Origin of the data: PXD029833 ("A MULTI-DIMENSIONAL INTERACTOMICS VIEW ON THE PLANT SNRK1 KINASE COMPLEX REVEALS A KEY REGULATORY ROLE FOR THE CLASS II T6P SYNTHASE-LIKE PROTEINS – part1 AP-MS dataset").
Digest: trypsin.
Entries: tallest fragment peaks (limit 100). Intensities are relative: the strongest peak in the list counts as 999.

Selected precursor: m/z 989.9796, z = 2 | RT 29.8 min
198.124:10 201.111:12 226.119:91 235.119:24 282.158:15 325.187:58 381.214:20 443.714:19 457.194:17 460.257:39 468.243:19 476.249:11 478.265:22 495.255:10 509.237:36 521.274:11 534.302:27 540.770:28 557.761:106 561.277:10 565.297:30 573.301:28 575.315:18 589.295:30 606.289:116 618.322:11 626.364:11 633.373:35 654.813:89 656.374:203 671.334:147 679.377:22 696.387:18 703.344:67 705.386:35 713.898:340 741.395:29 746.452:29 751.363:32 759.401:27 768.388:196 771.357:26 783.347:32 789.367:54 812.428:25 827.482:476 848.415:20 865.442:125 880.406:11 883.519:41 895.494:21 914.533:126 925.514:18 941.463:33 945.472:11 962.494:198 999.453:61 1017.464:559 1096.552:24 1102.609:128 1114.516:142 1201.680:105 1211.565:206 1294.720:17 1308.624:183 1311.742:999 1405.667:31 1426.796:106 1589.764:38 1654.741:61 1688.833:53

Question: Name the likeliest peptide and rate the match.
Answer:
  HPTPQPMPMPPPPPSVSAN (99%)

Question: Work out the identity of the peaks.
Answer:
1017.464  b(9)+
1211.565  b(11)+
962.494  y(10)+
768.388  y(8)+
1308.624  b(12)+
671.334  y(7)+
1114.516  b(10)+
865.442  y(9)+
606.289  b(11)++
557.761  b(10)++
226.119  int PQ
654.813  b(12)++
703.344  b(13)++
999.453  b(9)-H2O+
789.367  b(7)+
1688.833  b(16)+
1589.764  b(15)+
509.237  b(9)++
751.363  y(8)-NH3+
1405.667  b(13)+
565.297  int PPPSVS
573.301  int PPPPPS
771.357  b(7)-H2O+
235.119  b(2)+
478.265  int PPPSV
381.214  int PPSV
848.415  y(9)-NH3+
468.243  int PPSVS
575.315  int PPPPSV
457.194  int PMPM
945.472  y(10)-NH3+
476.249  int PPPPS
521.274  int PTPQP
561.277  b(5)+
198.124  int PQ-CO